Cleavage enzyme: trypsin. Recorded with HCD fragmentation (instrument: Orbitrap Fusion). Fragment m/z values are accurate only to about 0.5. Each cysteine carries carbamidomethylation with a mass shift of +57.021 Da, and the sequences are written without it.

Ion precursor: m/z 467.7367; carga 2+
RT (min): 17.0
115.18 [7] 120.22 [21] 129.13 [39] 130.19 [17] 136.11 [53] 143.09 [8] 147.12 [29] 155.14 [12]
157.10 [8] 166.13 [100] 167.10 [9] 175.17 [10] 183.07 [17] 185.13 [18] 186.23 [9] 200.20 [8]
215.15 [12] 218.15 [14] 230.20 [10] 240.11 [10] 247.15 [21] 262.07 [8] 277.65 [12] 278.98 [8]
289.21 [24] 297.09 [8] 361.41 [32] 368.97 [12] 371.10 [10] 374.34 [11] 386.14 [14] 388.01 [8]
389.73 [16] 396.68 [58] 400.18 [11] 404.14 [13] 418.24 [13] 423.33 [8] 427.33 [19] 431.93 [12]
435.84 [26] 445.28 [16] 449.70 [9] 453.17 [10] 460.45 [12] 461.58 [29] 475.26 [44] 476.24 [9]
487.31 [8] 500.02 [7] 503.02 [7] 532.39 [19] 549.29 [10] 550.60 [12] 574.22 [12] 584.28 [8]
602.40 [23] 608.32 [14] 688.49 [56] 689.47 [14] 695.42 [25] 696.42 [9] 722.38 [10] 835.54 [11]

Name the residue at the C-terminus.
It is lysine (K).

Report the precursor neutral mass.
933.459 Da [(m/z − 1.00728) × 2].

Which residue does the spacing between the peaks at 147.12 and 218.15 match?
gap=71.03; residue=alanine (A); residue mass=71.04

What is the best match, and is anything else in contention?
VM[+15.9949]NVADAAK
Match confidence: 99%
Also possible: none found

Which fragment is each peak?
147.12 [y1+] | 218.15 [y2+] | 289.21 [y3+] | 404.14 [y4+] | 475.26 [y5+] | 574.22 [y6+] | 688.49 [y7+] | 835.54 [y8+] | 418.24 [y8++] | 247.15 [b2+] | 129.13 [y1-H2O+] | 200.20 [y2-H2O+] | 476.24 [y5+ isotope] | 689.47 [y7+ isotope]

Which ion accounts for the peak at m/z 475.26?
It is y5+ at m/z 475.26: the last 5 residues (ADAAK), charge 1+.